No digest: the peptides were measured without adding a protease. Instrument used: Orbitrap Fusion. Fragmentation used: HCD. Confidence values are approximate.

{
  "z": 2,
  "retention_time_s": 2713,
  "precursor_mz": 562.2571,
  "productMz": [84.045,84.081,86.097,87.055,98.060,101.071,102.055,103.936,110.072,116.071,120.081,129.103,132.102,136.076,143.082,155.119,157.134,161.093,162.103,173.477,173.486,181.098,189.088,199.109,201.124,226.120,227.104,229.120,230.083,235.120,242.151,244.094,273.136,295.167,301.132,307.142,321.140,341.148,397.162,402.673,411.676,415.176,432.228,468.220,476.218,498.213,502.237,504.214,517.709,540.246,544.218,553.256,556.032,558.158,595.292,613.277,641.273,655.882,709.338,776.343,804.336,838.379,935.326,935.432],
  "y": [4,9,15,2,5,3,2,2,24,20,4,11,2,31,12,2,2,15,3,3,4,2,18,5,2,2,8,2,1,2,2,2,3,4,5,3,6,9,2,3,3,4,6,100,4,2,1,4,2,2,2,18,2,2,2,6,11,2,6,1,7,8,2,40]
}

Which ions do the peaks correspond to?
y1 +L 132.10
y2 +Y 295.17
y3 +H 432.23
y4 +Y 595.29
y5 +N 709.34
y6 +E 838.38
y7 +P 935.43
y7^2+ 468.22
b2 +ST 189.09
b7^2+ 415.18
a2 161.09
prec-H2O^2+ 553.26
int(TP-H2O) 181.10
int(TP) 199.11
int(PE) 227.10
int(EN) 244.09
int(YH-CO) 273.14
int(YH) 301.13
int(PEN) 341.15
int(PENY) 504.21
int(ENYH) 544.22
int(PENYH) 641.27
int(PENYHY) 804.34
Imm-E-H2O 84.05
Imm-L/I 86.10
Imm-N 87.06
Imm-E 102.06
Imm-H 110.07
Imm-Y 136.08

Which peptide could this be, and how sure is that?
  STPENYHYL: 99%

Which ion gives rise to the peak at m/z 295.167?
mz=295.167; ion=y2; description=the last 2 residues (YL), charge 1+

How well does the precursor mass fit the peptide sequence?
Calculated m/z: 562.2564; error: +1.3 ppm.

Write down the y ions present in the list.
y1, y2, y3, y4, y5, y6 and y7.